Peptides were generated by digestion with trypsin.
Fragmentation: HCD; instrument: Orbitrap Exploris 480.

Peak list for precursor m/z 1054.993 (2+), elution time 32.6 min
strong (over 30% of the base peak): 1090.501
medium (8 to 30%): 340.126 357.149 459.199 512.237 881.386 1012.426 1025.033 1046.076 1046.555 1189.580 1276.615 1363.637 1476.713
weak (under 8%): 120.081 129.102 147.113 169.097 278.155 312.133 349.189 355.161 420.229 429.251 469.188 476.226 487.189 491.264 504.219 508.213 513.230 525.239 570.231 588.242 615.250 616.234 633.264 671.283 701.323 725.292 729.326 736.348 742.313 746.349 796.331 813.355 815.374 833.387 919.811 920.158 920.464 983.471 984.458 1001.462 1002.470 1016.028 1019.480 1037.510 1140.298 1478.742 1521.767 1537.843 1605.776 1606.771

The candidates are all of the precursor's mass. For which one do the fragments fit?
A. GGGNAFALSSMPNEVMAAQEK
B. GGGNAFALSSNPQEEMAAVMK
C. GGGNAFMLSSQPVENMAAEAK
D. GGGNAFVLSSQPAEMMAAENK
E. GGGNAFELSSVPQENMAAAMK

It's E: GGGNAFELSSVPQENMAAAMK. b and y ions with a match: 6 for A, 5 for B, 4 for C, 4 for D and 18 for E.

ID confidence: 0.99
Assignments: 147.113: y_1+ +K, 278.155: y_2+ +M, 349.189: y_3+ +A, 420.229: y_4+ +A, 491.264: y_5+ +A, 736.348: y_7+ +NM, 1090.501: y_10+ +PQE, 1189.580: y_11+ +V, 1276.615: y_12+ +S, 1363.637: y_13+ +S, 1476.713: y_14+ +L, 1605.776: y_15+ +E, 357.149: b_5+, 504.219: b_6+ +F, 633.264: b_7+ +E, 746.349: b_8+ +L, 833.387: b_9+ +S, 1019.480: b_11+ +SV, 129.102: y_1-H2O+, 340.126: b_5-NH3+, 487.189: b_6-NH3+, 615.250: b_7-H2O+, 616.234: b_7-NH3+, 729.326: b_8-NH3+, 815.374: b_9-H2O+, 1001.462: b_11-H2O+, 1002.470: b_11-NH3+, 476.226: a_6+, 355.161: internal PQE, 671.283: internal PQENMA, 120.081: Imm-F, 1606.771: y_15+ isotope